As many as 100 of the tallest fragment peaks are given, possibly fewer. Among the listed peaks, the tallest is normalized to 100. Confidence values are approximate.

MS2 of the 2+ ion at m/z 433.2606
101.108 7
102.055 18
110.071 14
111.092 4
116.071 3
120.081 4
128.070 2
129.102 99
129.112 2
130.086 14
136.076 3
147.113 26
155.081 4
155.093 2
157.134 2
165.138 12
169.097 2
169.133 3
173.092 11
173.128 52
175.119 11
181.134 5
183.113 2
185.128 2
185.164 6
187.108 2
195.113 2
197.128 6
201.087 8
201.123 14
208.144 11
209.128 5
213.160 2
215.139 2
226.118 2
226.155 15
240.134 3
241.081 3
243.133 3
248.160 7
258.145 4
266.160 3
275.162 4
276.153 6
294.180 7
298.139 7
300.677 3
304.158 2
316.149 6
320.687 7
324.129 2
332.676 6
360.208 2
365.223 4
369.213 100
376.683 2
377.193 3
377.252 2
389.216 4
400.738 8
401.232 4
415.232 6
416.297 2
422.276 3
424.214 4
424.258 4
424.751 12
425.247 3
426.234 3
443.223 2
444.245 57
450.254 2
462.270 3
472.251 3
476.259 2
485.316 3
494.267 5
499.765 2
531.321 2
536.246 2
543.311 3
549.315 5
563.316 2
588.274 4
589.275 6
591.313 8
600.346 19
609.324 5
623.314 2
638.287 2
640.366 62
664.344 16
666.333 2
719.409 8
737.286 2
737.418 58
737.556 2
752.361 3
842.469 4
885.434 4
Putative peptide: KPPVPAEK, probability 99%
Modifications: none
Error: -0.3 ppm
Share of listed intensity explained: 63%
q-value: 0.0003
Observed mass: 864.507 Da
Ion assignments:
101.108  a1+
102.055  E immonium
129.102  y1-H2O+
130.086  y1-NH3+
147.113  y1+
169.097  int(PA)
169.133  int(PV-CO)
173.092  int(AE-CO)
195.113  int(PP)
197.128  int(PV)
201.087  int(AE)
208.144  b2-H2O+
209.128  b2-NH3+
226.155  b2+
258.145  y2-H2O+
276.153  y2+
294.180  int(PPV)
298.139  int(PAE)
320.687  y6++
360.208  b7++
369.213  y7++
422.276  b4+
424.258  prec-H2O++
424.751  prec-NH3++
426.234  y4-H2O+
444.245  y4+
462.270  int(PPVPA)
543.311  y5+
591.313  int(PPVPAE)
640.366  y6+
719.409  b7+
737.418  y7+

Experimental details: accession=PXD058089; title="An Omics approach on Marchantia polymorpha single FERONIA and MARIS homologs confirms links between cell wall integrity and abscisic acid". The sample was prepared from Marchantia polymorpha. Digestion was done with trypsin. Instrument used: Q Exactive Plus. Fragmentation used: HCD.